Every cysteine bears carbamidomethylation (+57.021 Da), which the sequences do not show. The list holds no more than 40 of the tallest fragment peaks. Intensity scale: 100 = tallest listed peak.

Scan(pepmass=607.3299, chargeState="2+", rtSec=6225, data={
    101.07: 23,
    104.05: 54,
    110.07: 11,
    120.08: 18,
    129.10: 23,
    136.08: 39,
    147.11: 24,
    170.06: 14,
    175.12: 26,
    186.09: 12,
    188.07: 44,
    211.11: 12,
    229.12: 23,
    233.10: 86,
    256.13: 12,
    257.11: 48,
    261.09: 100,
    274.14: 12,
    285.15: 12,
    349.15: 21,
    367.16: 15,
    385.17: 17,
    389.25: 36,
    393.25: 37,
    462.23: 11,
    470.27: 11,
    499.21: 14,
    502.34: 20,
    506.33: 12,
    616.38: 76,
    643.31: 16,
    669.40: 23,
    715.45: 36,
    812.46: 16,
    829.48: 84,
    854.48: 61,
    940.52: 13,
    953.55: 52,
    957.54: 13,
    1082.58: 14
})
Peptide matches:
- (fo)-DLQNVNITLR	very likely, 85%
Molecular formula: C51H88N16O18 | Calculated monoisotopic mass: 1212.6463 Da | Bond coverage: 7 of 9 | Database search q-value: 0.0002 | Neutral mass: 1212.645 Da | Stretches of unproven order: D1-L2, T8-L9
Explained peaks: 175.12 = y1; 389.25 = y3; 502.34 = y4; 616.38 = y5; 715.45 = y6; 829.48 = y7; 257.11 = b2; 385.17 = b3; 499.21 = b4; 812.46 = y7-NH3; 940.52 = y8-NH3; 470.27 = y8-H2O^2; 367.16 = b3-H2O; 229.12 = a2; 101.07 = imm(Q)

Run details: Species: Mus musculus. Sample conditions: genotype: wild type; material: spleen; extract: integral membrane fraction (carbonate-extracted); time: adult. Digestion of the proteins employed trypsin.